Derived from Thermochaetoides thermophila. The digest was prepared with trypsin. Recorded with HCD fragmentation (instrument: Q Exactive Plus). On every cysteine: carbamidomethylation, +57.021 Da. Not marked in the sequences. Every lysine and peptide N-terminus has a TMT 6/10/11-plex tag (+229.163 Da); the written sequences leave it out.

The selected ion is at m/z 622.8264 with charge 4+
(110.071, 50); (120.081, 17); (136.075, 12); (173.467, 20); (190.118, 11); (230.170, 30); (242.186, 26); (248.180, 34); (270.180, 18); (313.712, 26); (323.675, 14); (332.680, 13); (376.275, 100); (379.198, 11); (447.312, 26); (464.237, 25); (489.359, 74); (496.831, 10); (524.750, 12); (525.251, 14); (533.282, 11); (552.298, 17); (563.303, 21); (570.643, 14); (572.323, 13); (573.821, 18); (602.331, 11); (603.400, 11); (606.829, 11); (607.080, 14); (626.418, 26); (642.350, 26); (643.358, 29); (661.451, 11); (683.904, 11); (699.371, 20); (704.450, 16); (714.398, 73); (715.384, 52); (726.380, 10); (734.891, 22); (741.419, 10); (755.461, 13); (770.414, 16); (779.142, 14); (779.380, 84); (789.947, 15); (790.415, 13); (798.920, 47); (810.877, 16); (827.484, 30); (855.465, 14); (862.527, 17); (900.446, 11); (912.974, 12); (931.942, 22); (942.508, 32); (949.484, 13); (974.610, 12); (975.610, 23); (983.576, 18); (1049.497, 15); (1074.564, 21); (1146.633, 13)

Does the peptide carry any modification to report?
Yes, namely oxidation on M2.

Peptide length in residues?
It contains 18 residues.

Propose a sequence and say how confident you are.
SM[Oxidation]VTDLGAANHYDLEHLK
Estimated probability: 0.99

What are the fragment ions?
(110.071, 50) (imm(H)); (120.081, 17) (?); (136.075, 12) (imm(Y)); (173.467, 20) (?); (190.118, 11) (?); (230.170, 30) (cleaved tag); (242.186, 26) (?); (248.180, 34) (?); (270.180, 18) (?); (313.712, 26) (y3++); (323.675, 14) (?); (332.680, 13) (?); (376.275, 100) (y1); (379.198, 11) (?); (447.312, 26) (?); (464.237, 25) (b2); (489.359, 74) (y2); (496.831, 10) (?); (524.750, 12) (?); (525.251, 14) (?); (533.282, 11) (?); (552.298, 17) (?); (563.303, 21) (b3); (570.643, 14) (y13+++); (572.323, 13) (?); (573.821, 18) (y7++); (602.331, 11) (?); (603.400, 11) (?); (606.829, 11) (p-CH4SO++++); (607.080, 14) (p-CH4SO++++ iso1); (626.418, 26) (y3); (642.350, 26) (y8++); (643.358, 29) (?); (661.451, 11) (?); (683.904, 11) (?); (699.371, 20) (y9++); (704.450, 16) (?); (714.398, 73) (?); (715.384, 52) (b5-CH4SO); (726.380, 10) (y10-NH3++); (734.891, 22) (y10++); (741.419, 10) (?); (755.461, 13) (y4); (770.414, 16) (y11++); (779.142, 14) (?); (779.380, 84) (b5); (789.947, 15) (?); (790.415, 13) (?); (798.920, 47) (y12++); (810.877, 16) (b13++); (827.484, 30) (?); (855.465, 14) (y13++); (862.527, 17) (?); (900.446, 11) (?); (912.974, 12) (y14++); (931.942, 22) (b15++); (942.508, 32) (?); (949.484, 13) (b7); (974.610, 12) (?); (975.610, 23) (?); (983.576, 18) (y6); (1049.497, 15) (?); (1074.564, 21) (?); (1146.633, 13) (y7)

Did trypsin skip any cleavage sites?
None present.

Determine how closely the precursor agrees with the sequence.
Theoretical m/z = 622.8281, thus error = -2.8 ppm.

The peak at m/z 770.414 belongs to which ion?
m/z 770.414 is identified as y11++, representing the last 11 residues (AANHYDLEHLK), charge 2+.

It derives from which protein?
Adenosine kinase (CTHT_0023100, G0S4P9, Chaetomium thermophilum), residues 131 to 148.